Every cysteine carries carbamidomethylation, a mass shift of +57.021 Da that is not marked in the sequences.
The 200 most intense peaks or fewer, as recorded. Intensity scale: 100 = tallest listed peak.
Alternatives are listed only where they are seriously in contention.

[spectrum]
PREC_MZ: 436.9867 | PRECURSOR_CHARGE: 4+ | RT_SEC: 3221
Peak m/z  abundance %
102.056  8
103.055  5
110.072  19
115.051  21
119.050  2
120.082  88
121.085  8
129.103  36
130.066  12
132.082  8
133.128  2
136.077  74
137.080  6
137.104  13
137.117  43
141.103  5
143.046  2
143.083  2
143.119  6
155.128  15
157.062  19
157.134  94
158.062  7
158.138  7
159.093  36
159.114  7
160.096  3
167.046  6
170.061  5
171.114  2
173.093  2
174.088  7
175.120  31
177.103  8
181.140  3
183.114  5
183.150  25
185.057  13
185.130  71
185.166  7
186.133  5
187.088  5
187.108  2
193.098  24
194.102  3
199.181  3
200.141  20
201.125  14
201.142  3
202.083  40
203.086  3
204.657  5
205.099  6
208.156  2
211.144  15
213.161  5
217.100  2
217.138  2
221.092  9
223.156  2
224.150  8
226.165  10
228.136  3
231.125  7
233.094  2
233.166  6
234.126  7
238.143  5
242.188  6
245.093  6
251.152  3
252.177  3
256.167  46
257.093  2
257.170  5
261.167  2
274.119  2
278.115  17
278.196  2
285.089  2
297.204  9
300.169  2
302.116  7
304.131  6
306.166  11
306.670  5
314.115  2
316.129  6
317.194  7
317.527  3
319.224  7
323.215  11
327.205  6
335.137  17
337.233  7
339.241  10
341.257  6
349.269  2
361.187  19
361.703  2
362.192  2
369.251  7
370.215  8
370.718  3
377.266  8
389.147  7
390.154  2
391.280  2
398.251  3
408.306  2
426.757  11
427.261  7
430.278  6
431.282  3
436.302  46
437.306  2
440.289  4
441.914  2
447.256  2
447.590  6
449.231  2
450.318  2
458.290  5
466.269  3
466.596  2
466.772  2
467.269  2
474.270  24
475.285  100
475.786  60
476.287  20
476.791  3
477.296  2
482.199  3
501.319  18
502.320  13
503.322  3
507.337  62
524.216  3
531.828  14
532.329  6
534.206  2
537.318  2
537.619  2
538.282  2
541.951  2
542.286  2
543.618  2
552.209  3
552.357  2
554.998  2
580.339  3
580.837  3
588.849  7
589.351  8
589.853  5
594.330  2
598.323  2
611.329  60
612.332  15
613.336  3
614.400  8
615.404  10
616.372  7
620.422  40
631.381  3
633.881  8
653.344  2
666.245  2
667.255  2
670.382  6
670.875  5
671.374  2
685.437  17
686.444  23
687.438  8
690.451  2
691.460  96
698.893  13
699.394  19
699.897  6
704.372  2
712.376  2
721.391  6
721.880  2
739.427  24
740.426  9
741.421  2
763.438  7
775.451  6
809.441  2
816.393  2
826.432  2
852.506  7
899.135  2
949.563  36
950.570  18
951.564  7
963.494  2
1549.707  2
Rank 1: SNFGYNIPLKHLADR [0.99]
PTMs: none
Theoretical neutral mass: 1743.9057 Da
Mass error: +6.9 ppm
Intensity explained: 40%
Bonds covered: 12 of 14
Protein's organism: Homo sapiens
Observed mass: 1743.918 Da
Residues whose order the peaks leave open: S1-N2, A13-D14
Identified fragments: imm H at 110.072, imm F at 120.082, imm F M+1 at 121.085, imm Y at 136.077, imm Y M+1 at 137.080, a2 at 174.088, y1 at 175.120, b2-NH3 at 185.057, b2 at 202.083, b2 M+1 at 203.086, y5++ at 306.166, y5++ M+1 at 306.670, y8+++ at 317.194, y8+++ M+1 at 317.527, internal GYN at 335.137, internal PLK at 339.241, y3 at 361.187, y6-NH3++ at 361.703, y3 M+1 at 362.192, y6++ at 370.215, y6++ M+1 at 370.718, b4-NH3 at 389.147, b4-NH3 M+1 at 390.154, y7++ at 426.757, y7++ M+1 at 427.261, y11+++ at 447.256, y12+++ at 466.269, y4 at 474.270, y8++ at 475.285, y8++ M+1 at 475.786, y8++ M+2 at 476.287, y8++ M+3 at 476.791, y9++ at 531.828, y9++ M+1 at 532.329, b5-NH3 at 552.209, y10-NH3++ at 580.339, y10-NH3++ M+1 at 580.837, y10++ at 588.849, y10++ M+1 at 589.351, y10++ M+2 at 589.853, y5 at 611.329, y5 M+1 at 612.332, y5 M+2 at 613.336, y11++ at 670.382, y12++ at 698.893, y12++ M+1 at 699.394, y12++ M+2 at 699.897, y6 at 739.427, y6 M+1 at 740.426, y7 at 852.506, y8 at 949.563, y8 M+1 at 950.570

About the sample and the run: Species of origin: Homo sapiens. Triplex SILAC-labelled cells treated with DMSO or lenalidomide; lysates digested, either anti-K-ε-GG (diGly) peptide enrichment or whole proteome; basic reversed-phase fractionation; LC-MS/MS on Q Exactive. The sample: extract: whole proteome; method: triplex SILAC (light/medium/heavy), basic reversed-phase fractionation, Q Exactive; silac mix: light DMSO, medium lenalidomide 1 uM, heavy lenalidomide 10 uM; fraction: 16. Digest: trypsin. Fragmentation type: HCD.